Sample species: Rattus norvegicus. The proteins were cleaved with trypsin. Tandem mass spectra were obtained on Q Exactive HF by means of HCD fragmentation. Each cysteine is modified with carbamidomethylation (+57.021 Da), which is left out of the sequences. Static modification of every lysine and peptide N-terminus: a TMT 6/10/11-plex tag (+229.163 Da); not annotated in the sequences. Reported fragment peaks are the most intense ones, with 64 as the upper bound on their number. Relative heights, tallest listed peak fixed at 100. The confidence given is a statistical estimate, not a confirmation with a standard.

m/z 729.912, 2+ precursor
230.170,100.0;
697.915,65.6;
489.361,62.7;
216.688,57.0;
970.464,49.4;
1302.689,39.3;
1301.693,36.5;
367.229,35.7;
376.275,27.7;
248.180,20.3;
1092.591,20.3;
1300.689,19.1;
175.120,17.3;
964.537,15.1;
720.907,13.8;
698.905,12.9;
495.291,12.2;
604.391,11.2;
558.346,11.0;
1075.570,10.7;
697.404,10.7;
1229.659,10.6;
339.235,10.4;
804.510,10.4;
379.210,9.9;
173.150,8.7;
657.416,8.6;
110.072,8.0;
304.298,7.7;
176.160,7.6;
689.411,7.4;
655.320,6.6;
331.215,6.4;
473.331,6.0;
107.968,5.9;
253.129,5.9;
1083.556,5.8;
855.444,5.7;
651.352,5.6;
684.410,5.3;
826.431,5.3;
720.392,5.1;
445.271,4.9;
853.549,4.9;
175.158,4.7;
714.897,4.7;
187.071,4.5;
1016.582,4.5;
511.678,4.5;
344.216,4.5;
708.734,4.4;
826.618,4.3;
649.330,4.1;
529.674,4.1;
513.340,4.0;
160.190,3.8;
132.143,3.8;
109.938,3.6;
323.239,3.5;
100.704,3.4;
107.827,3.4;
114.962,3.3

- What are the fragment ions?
  * 110.072 = imm. H
* 230.170 = cleaved tag
* 339.235 = a1
* 367.229 = b1
* 376.275 = y1
* 489.361 = y2
* 495.291 = b2
* 604.391 = y3
* 655.320 = b3
* 720.907 = precursor-H2O(2+)
* 804.510 = y5
* 855.444 = b5
* 964.537 = y6
* 970.464 = b6
* 1075.570 = y7-NH3
* 1083.556 = b7
* 1092.591 = y7

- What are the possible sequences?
  HQCSIDLK
Posterior probability: 99%

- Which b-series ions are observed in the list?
  b1, b2, b3, b5, b6 and b7.

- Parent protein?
  Protein DDI1 homolog 1 (Ddi1, A0JPP7), residues 344 to 351 (other genes whose proteins hold it: 1).